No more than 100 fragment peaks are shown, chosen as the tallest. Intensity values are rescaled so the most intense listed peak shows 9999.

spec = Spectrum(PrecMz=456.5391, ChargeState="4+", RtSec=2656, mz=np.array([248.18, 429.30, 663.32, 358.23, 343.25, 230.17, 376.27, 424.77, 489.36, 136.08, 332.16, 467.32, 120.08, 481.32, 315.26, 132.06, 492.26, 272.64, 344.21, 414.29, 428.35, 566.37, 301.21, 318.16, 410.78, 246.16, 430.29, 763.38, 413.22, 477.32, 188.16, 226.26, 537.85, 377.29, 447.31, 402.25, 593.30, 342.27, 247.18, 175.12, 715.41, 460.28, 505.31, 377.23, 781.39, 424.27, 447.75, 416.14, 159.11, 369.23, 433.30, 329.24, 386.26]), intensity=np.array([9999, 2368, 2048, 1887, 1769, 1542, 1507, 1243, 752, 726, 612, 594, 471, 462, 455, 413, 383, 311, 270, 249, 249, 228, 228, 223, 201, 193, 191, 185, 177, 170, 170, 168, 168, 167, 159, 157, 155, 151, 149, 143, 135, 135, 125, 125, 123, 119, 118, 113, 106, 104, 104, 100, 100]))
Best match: (tmt)-K(tmt)FNILGTNTK(tmt), 90%
PTMs: a TMT 6/10/11-plex tag on the N-terminus, a TMT 6/10/11-plex tag on K1 and a TMT 6/10/11-plex tag on K10 | Chemical formula: C75[13C]12H146N17[15N]3O21 | Theoretical neutral mass: 1822.1285 Da | Error: -0.7 ppm | Share of listed intensity explained: 17% | Protein: Signal transducer and activator of transcription 3 (STAT3, P40763) | Species: Homo sapiens | Residues the ladder does not order: K1-N3, T7-N8
Fragment assignments: y1 = 376.27, y2 = 477.32, b3(2+) = 424.77, b4(2+) = 481.32, b5(2+) = 537.85, b6(2+) = 566.37, Imm-F = 120.08, tag ion = 230.17

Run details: The sample was taken from Homo sapiens. Sample conditions: strain: SaOS-2; material: osteosarcoma cells; tmt mix: MST4 overexpression and empty vector control, three replicates each. Peptides were produced with trypsin as the protease. MS instrument: Orbitrap Fusion | fragmentation: HCD.